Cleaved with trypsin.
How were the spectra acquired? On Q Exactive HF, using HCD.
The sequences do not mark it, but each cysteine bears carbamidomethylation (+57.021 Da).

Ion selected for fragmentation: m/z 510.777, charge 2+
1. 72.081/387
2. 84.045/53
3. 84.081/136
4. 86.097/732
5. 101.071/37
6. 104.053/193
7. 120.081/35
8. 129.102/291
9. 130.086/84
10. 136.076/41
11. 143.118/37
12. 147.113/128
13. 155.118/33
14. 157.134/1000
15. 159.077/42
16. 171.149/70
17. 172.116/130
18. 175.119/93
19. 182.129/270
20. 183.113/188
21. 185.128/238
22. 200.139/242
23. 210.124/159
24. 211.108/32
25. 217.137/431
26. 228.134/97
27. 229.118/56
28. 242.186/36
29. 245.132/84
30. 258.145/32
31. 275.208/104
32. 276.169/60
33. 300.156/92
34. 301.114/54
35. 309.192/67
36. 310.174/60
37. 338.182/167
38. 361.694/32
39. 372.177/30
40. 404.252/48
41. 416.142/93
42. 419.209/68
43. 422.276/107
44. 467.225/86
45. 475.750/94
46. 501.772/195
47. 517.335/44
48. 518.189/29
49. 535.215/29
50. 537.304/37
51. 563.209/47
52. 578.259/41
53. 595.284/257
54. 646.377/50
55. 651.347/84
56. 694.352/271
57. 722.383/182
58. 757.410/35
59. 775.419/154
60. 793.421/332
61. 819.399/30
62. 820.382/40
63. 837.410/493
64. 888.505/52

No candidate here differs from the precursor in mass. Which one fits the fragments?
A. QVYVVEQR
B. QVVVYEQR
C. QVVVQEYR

Answer: C
b and y ions that find a matching peak: 3 for A, 5 for B and 7 for C.

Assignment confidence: 0.99
Ion assignments: 72.081 -> imm V, 793.421 -> y6, 694.352 -> y5, 595.284 -> y4, 200.139 -> a2, 501.772 -> precursor-18^2, 338.182 -> y2, 210.124 -> b2-18, 228.134 -> b2, 175.119 -> y1, 467.225 -> y3, 309.192 -> b3-18, 310.174 -> b3-17, 84.045 -> imm E-18, 136.076 -> imm Y, 578.259 -> y4-17, 537.304 -> b5-17, 101.071 -> a1, 211.108 -> b2-17